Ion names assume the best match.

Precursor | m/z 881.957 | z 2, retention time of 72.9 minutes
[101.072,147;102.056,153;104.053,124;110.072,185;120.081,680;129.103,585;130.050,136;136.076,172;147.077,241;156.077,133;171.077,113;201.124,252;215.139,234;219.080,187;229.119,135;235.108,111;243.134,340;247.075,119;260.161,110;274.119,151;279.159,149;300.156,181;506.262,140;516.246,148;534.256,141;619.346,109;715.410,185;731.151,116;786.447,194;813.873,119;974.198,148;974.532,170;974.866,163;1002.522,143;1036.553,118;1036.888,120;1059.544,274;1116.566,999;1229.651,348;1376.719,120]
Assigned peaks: 147.077 (y1 +Q); 260.161 (y2 +L); 715.410 (y6); 786.447 (y7 +A); 1002.522 (y9 +SE); 1059.544 (y10 +G); 1116.566 (y11 +G); 1229.651 (y12 +L); 1376.719 (y13 +F); 243.134 (b2 +LE); 300.156 (b3 +G); 534.256 (b5 +SF); 130.050 (y1-NH3); 516.246 (b5-H2O); 215.139 (a2); 506.262 (a5); 235.108 (internal SF); 101.072 (imm(Q)); 102.056 (imm(E)); 120.081 (imm(F))
Top hit: LEGSFLGGSEAGERLLQ, high, 99%
Formula: C76H123N21O27 | Intensity explained: 60% | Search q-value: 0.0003 | Measured neutral mass: 1761.899 Da

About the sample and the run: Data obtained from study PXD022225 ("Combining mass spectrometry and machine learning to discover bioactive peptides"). In terms of species, the sample is from Mus musculus. Conditions of this sample: material: brain; strain: C57BL/KS; genotype: Lepr db/+; health: lean control; time: age 15 weeks. Was there a digestion step? No, the peptides were measured without protease treatment. Precursors were fragmented using HCD.